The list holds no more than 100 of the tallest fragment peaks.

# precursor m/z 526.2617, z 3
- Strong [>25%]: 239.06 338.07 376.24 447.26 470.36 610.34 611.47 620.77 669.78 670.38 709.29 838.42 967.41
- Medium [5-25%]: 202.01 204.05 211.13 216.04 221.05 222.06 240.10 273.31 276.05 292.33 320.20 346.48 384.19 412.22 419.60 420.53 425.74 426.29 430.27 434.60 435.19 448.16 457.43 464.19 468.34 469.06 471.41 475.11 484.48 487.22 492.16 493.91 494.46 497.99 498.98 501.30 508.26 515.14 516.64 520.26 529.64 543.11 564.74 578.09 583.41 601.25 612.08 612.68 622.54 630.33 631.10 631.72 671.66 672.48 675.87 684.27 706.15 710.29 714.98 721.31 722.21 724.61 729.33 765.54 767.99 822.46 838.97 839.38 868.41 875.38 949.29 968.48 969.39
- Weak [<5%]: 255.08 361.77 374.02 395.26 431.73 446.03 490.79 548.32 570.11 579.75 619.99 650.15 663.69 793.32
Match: THVGSKEEVYAGGSR - almost certain, 99%
Elemental formula: C66H105N21O24
Monoisotopic mass: 1575.7641 Da
Share of listed intensity explained: 48%
Precursor neutral mass: 1575.763 Da
Specificity: one end was not made by the enzyme
Order not fixed by the main ion series: T1-H2, K6-E7, V9-Y10, G12-R15
Annotated peaks:
m/z 211.13: a2
m/z 221.05: b2-H2O
m/z 239.06: b2
m/z 320.20: b3-H2O
m/z 338.07: b3
m/z 376.24: y4
m/z 395.26: b4
m/z 435.19: b8(2+)
m/z 447.26: y5
m/z 464.19: b5-H2O
m/z 484.48: b9(2+) or y9(2+)
m/z 520.26: parent-H2O(3+)
m/z 548.32: y10(2+)
m/z 601.25: b11(2+)
m/z 610.34: y6 or b6
m/z 620.77: y12(2+) or b12-H2O(2+)
m/z 669.78: y13(2+)
m/z 709.29: y7
m/z 710.29: y7 isotope
m/z 721.31: b7-H2O
m/z 729.33: y14-H2O(2+)
m/z 838.42: y8
m/z 868.41: b8
m/z 967.41: y9 or b9

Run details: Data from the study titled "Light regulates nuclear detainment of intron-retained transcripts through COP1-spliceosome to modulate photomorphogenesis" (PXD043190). The sample material stems from Arabidopsis thaliana. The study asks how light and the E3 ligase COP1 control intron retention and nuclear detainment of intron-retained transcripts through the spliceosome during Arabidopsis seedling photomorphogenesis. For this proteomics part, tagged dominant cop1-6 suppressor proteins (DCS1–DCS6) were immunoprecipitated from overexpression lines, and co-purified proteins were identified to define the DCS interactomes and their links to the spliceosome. The sample: genotype: DCS5 overexpression (YFP tag); treatment: immunoprecipitation bait DCS5 (YFP tag). Digestion enzyme: trypsin. Note that the data were acquired on Orbitrap Fusion with HCD fragmentation. Low-resolution MS/MS; allow 0.5 m/z on fragment masses.